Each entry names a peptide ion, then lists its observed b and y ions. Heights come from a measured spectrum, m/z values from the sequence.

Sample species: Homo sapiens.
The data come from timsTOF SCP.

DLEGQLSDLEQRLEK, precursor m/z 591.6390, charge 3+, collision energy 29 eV
* 515.780 (73) y8(2+)
* 615.838 (92) y10(2+)
* 673.399 (57) y5
* 708.378 (100) y12(2+)
* 743.357 (51) b7
* 749.381 (11) b13(2+)
* 772.899 (58) y13(2+)
* 802.442 (52) y6
* 1117.585 (38) y9

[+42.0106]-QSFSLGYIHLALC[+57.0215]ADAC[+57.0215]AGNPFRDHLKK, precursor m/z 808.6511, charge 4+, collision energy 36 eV
* 757.388 (14) y13(2+)
* 825.378 (57) b7
* 930.436 (100) y16(2+)
* 986.978 (51) y17(2+)
* 1010.966 (84) b18(2+)

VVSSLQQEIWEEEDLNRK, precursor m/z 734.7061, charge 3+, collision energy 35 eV
* 286.176 (29) b3
* 303.214 (30) y2
* 323.188 (34) y5(2+)
* 373.208 (20) b4
* 387.709 (39) y6(2+)
* 417.257 (6) y3
* 452.230 (24) y7(2+)
* 486.292 (25) b5
* 530.341 (19) y4
* 609.791 (15) y9(2+)
* 645.368 (20) y5
* 666.333 (26) y10(2+)
* 730.854 (26) y11(2+)
* 742.409 (13) b7
* 774.410 (17) y6
* 794.884 (21) y12(2+)
* 858.913 (40) y13(2+)
* 871.452 (14) b8
* 903.453 (29) y7
* 915.455 (23) y14(2+)
* 958.971 (17) y15(2+)
* 984.536 (12) b9
* 1002.487 (100) y16(2+)
* 1032.496 (13) y8
* 1052.021 (22) y17(2+)
* 1170.615 (11) b10
* 1218.575 (13) y9

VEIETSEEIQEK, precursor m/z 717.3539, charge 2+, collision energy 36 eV
* 471.245 (57) b4
* 517.298 (91) y4
* 572.293 (100) b5
* 862.415 (34) y7
* 963.463 (66) y8
* 1205.590 (20) y10

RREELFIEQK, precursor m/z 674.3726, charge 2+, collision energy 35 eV
* 313.210 (100) b2
* 404.214 (81) y3
* 517.298 (85) y4
* 571.295 (63) b4
* 684.379 (51) b5
* 777.451 (80) y6
* 831.447 (43) b6
* 944.531 (51) b7

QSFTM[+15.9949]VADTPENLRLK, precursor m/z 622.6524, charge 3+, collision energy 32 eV
* 416.298 (54) y3
* 435.264 (72) y7(2+)
* 464.214 (76) b4
* 485.788 (32) y8(2+)
* 529.382 (50) y4
* 578.820 (90) y10(2+)
* 611.249 (44) b5
* 628.354 (94) y11(2+)
* 643.425 (56) y5
* 701.872 (60) y12(2+)
* 752.395 (100) y13(2+)
* 772.468 (25) y6
* 781.355 (16) b7
* 869.520 (45) y7
* 970.568 (28) y8
* 1085.595 (39) y9